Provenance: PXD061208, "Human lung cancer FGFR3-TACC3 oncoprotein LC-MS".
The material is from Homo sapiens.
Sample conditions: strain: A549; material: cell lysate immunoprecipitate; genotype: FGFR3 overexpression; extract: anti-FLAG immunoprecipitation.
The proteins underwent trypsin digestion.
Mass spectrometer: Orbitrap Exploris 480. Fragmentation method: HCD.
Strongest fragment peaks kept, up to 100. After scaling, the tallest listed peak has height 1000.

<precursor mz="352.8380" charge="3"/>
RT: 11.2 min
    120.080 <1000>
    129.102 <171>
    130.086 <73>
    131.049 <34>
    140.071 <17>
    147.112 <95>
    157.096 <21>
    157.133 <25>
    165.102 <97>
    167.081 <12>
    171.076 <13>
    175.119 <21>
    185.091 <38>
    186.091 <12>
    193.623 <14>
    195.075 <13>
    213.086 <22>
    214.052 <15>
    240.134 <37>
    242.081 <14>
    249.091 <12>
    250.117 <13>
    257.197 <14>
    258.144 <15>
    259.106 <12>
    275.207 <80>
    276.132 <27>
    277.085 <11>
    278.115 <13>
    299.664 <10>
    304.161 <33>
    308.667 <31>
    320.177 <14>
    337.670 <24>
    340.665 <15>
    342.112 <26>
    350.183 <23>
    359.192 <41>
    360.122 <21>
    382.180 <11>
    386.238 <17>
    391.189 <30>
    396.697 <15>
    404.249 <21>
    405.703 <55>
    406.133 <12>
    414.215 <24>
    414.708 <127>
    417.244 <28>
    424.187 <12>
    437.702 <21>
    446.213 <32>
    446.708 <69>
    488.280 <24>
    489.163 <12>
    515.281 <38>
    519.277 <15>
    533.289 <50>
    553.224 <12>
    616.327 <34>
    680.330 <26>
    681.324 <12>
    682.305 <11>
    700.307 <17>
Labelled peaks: 120.080 imm(F); 129.102 y1-18; 130.086 y1-17; 147.112 y1; 193.623 y3-18^2; 249.091 internal-TM(ox); 257.197 y2-18; 258.144 y4-18^2; 259.106 b2-17; 275.207 y2; 276.132 b2; 277.085 internal-M(ox)E; 308.667 y5-64^2; 340.665 y5^2; 359.192 y6-64^2; 382.180 y6-18^2; 386.238 y3-18; 391.189 y6^2; 404.249 y3; 446.213 y7-18^2; 446.708 y7-17^2; 515.281 y4-18; 533.289 y4; 616.327 y5-64; 680.330 y5
Possible sequences:
#1 FQTM(ox)EEKK | 99%
Mods: oxidation on M4; Elemental formula: C45H73N11O16S; Intensity explained: 67%; Backbone bonds with an ion: 6 of 7; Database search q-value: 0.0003; Protein's organism: Homo sapiens; Neutral mass: 1055.492 Da; Stretches of unproven order: F1-Q2